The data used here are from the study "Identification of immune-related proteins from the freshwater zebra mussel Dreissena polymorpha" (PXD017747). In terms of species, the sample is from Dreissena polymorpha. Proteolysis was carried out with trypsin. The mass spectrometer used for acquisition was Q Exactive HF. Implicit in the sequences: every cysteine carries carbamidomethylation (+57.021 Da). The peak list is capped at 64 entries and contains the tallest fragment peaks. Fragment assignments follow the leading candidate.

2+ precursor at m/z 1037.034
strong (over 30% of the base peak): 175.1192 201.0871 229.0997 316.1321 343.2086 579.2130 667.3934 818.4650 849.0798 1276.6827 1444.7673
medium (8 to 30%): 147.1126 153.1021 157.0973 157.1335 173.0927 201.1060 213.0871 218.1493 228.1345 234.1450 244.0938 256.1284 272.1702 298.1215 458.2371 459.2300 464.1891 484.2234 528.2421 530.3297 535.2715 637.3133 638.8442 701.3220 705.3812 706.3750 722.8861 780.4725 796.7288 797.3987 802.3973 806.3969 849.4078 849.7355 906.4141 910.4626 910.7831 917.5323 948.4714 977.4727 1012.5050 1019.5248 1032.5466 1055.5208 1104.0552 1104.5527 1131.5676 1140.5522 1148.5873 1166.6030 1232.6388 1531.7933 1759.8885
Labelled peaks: 147.1126 y1, 173.0927 a2, 201.0871 b2, 234.1450 y2, 256.1284 internal SPA, 298.1215 internal PMS-H2O, 316.1321 internal PMS, 484.2234 internal PMSPA, 528.2421 internal PAPFD, 535.2715 y5, 638.8442 y12²⁺, 705.3812 y7, 722.8861 y14²⁺, 797.3987 b8, 818.4650 y8, 917.5323 y9, 1032.5466 y10, 1276.6827 y12, 1444.7673 y14, 1531.7933 y15, 1759.8885 y17
Interpretation: EAIPMSPAPFDVLGLTAESK
How sure: 99%
Modifications: none
Molecular formula: C93H149N21O30S
Monoisotopic mass: 2072.0500 Da
Protein: Uncharacterized protein (DPMN_163609, A0A9D4EU95)
Location: 12-31
Observed mass: 2072.053 Da
Residues whose order the peaks leave open: E1-A2, P4-M5, P7-A8, P9-F10, G14-L15, T16-E18